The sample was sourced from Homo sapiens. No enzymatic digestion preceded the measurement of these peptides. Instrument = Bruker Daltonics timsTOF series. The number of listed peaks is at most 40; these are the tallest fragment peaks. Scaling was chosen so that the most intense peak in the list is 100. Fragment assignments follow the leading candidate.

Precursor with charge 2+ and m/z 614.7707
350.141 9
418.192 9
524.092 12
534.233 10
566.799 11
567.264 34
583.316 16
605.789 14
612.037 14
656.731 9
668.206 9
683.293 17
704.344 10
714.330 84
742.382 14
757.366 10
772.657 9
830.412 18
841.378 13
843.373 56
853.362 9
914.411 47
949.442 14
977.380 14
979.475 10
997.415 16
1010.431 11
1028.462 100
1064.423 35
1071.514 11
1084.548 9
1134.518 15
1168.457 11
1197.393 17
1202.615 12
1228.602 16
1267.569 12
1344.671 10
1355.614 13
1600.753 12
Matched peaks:
567.264 y4+
714.330 y5+ +F
843.373 y6+ +E
914.411 y7+ +A
1028.462 y8+ +N
1010.431 y8-H2O+
Call: AENAEFMRNF
Confidence in the match: 99%
Calculated mass: 1227.5343 Da
Matched intensity: 43%
Cleavages seen: 5 of 9
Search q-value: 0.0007
Organism: Homo sapiens
Order not shown by the fragments: A1-E2, M7-F10